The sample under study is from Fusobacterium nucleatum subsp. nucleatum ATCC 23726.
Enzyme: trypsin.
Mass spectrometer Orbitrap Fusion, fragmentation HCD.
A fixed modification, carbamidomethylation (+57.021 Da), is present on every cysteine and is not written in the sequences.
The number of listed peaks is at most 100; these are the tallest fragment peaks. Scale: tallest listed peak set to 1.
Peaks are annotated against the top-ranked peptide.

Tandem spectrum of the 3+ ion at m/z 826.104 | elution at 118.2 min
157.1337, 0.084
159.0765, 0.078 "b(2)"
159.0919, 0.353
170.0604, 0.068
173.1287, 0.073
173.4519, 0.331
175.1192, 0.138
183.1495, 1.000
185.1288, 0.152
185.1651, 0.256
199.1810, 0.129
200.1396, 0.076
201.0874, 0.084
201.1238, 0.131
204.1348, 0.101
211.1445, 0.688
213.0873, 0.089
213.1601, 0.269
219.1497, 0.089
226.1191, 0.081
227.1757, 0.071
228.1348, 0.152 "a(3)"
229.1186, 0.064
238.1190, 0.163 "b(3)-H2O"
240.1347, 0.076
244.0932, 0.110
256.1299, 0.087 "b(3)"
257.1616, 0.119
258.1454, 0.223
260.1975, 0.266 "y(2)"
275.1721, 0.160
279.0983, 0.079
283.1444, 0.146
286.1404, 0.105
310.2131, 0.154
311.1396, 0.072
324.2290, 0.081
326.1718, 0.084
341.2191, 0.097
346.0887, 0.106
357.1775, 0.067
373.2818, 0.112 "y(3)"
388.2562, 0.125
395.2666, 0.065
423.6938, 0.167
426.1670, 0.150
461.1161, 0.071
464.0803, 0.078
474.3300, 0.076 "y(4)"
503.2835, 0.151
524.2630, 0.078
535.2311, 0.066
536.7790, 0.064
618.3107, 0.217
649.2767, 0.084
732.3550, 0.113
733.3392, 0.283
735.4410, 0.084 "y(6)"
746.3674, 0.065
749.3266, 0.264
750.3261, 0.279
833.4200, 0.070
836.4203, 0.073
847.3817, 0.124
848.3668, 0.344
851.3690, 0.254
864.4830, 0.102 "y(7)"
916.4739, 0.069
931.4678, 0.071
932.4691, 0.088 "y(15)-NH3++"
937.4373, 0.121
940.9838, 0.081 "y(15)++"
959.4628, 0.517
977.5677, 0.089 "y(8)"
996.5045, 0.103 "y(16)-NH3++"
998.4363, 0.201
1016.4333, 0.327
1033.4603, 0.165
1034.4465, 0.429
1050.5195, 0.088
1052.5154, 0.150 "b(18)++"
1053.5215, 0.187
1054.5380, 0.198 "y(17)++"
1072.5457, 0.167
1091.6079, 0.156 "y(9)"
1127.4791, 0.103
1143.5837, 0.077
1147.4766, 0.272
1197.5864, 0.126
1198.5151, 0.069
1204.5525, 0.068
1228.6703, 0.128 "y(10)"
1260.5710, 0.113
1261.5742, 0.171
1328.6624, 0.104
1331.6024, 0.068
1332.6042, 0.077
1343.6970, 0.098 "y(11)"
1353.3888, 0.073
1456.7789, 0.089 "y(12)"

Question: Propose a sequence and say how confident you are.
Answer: GTPIVQNYFLN(deam)HNIENFTLLK (probable, 95%)

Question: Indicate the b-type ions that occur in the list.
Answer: b2, b3 and b18.

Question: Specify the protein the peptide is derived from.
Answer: Transcriptional regulator, MarR family (HMPREF0397_0330, D5RAU5), residues 169 to 189.